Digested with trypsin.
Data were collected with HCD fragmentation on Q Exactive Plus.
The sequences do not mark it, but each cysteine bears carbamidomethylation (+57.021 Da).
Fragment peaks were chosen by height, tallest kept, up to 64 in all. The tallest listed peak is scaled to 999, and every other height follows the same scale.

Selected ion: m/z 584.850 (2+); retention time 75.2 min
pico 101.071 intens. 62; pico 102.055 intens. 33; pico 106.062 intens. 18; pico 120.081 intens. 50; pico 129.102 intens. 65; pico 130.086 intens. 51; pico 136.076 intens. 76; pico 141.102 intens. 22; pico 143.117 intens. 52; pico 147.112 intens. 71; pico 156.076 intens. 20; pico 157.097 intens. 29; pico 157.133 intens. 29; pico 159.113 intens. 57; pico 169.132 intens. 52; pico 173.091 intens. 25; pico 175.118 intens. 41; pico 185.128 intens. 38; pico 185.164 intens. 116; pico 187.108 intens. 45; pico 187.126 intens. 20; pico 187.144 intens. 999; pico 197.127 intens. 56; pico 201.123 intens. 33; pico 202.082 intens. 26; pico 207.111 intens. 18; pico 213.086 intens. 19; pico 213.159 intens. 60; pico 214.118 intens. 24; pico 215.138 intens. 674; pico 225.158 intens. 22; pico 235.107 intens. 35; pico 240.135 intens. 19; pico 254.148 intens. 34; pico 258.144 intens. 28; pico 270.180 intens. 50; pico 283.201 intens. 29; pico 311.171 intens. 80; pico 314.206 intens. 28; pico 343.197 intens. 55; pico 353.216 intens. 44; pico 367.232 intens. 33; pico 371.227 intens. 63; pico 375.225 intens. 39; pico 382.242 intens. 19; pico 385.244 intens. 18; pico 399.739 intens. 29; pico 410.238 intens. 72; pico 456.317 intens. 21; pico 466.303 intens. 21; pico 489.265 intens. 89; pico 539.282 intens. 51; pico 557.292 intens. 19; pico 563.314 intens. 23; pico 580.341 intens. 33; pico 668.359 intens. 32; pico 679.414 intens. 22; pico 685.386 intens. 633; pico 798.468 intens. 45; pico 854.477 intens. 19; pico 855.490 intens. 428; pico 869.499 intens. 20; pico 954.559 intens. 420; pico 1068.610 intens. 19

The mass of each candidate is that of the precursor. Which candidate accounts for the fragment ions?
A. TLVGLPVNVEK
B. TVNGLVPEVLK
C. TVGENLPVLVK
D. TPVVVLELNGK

The answer is TLVGLPVNVEK, option A. b and y ions matched: 12 for A, 2 for B, 3 for C and 1 for D.

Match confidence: almost certain, 99%
Peaks accounted for: a2 (187.14), b2 (215.14), y6 (685.39), y8 (855.49), y9 (954.56), int(LV-CO) (185.16), y4 (489.27), int(PVN) (311.17), int(PVNV) (410.24), y1 (147.11), y1-H2O (129.10), b4 (371.23), int(LV) (213.16), b2-H2O (197.13), y6++ (343.20), int(PVNVE) (539.28), y1-NH3 (130.09), int(LVG) (270.18), y7 (798.47), b4-H2O (353.22), y3 (375.23), imm(E) (102.06), int(VGLP) (367.23), y6-NH3 (668.36), int(VG) (157.10), y7++ (399.74), b3 (314.21), y2-H2O (258.14), int(VN) (214.12), b5-H2O (466.30)